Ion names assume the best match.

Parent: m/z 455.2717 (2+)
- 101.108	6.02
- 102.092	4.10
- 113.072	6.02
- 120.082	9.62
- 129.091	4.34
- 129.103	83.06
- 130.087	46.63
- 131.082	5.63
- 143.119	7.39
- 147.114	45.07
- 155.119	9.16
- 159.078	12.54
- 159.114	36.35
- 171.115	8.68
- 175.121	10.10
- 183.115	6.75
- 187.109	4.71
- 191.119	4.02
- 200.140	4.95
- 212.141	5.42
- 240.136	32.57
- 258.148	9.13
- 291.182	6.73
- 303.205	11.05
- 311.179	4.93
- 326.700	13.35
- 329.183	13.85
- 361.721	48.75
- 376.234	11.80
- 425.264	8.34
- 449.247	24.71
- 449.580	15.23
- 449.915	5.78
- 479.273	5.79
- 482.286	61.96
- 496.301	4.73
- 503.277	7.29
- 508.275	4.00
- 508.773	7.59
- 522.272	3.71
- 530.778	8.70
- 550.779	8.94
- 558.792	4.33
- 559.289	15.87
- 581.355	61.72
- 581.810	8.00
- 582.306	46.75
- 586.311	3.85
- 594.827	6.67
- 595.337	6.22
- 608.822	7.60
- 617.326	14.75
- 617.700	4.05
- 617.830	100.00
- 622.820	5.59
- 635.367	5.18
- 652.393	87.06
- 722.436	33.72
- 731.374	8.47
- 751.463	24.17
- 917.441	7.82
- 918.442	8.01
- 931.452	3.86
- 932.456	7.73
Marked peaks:
y1: 175.121
y3: 425.264
y4: 482.286
y5: 581.355
y5²⁺: 291.182
y6: 652.393
y6²⁺: 326.700
y7: 751.463
y7²⁺: 376.234
b2: 159.078
b3: 258.148
b4: 329.183
y6-NH3: 635.367
b3-H2O: 240.136
a2: 131.082
Plausible peptides:
1. GTVAVGHIR - very strong
Chemical formula: C39H68N14O11 | Monoisotopic mass: 908.5192 Da | Error: +10.6 ppm | Share of listed intensity explained: 33% | Bond coverage: 6 of 8 | Protein: Amidophosphoribosyltransferase (purF, A0A4P6HLS4) | Order taken from the database: G1-T2, H7-I8

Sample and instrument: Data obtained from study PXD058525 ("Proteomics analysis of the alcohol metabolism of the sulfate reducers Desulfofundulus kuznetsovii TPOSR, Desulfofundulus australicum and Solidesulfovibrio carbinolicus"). The sample: material: cells; genotype: wild type; treatment: electron donor: ethanol; dose: 20 mM; medium: sulfate basal medium with cobalt and vitamin B12; time: mid-exponential phase. The sample was digested using trypsin. Which instrument and fragmentation? Orbitrap Exploris 480 and HCD.